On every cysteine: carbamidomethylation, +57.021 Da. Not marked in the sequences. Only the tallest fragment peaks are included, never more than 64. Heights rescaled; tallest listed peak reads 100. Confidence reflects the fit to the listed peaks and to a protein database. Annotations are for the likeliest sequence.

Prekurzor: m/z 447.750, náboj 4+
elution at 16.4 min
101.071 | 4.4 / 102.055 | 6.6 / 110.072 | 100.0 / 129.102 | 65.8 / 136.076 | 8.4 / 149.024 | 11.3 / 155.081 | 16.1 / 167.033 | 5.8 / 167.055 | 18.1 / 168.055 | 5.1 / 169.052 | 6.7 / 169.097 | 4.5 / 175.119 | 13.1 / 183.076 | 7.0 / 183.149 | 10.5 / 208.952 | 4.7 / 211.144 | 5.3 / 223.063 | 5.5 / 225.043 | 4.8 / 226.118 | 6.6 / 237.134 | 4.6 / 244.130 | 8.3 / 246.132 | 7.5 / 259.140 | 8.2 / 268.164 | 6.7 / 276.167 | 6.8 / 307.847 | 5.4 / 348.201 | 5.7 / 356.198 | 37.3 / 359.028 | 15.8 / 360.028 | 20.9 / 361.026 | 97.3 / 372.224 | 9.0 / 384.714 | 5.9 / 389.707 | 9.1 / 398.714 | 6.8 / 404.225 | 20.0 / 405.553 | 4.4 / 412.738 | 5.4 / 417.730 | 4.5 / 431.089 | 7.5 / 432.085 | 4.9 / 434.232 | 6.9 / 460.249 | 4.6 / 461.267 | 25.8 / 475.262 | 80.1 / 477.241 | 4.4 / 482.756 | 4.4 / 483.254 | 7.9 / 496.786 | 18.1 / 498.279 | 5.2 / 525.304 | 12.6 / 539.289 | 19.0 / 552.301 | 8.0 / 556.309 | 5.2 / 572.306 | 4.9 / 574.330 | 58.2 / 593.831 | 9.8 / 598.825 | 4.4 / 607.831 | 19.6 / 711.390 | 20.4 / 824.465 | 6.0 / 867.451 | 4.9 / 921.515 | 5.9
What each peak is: y1 (175.119), y2 (276.167), y3 (404.225), y4 (475.262), y5 (574.330), y6 (711.390), y6(2+) (356.198), y7 (824.465), y7(2+) (412.738), y8(2+) (461.267), y8(3+) (307.847), y9(2+) (496.786), y13(3+) (498.279), b2 (183.076), b7(2+) (398.714), b8 (867.451), b8(2+) (434.232), b9(2+) (482.756), b11(2+) (607.831), b11(3+) (405.553), y2-NH3 (259.140), y10-H2O(2+) (552.301), b7-H2O(2+) (389.707), b11-H2O(2+) (598.825), a2 (155.081), a3 (268.164), internal AP (169.097), internal PL-CO (183.149), internal PL (211.144), internal HV (237.134), internal KD (244.130), internal PLH (348.201), internal KDK (372.224), imm(Q) (101.071), imm(E) (102.055), imm(H) (110.072)
Best candidate: [Gln->pyro-Glu]-QAIKDKEAPLHVAQTR (almost certain)
Modifications: cyclisation to pyroglutamate on the N-terminus
Bonds covered: 11 of 15
From protein: Tektin-4 (TEKT4, Q8WW24)
Position in protein: 329-344
Species: Homo sapiens
Neutral mass: 1786.971 Da
Residues whose order the peaks leave open: Q1-A2, K4-E7

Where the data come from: The sample was taken from Homo sapiens. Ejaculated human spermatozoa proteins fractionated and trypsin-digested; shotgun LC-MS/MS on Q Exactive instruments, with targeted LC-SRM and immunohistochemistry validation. Conditions of this sample: material: ejaculated spermatozoa. The digestion used trypsin. The data were collected using HCD fragmentation.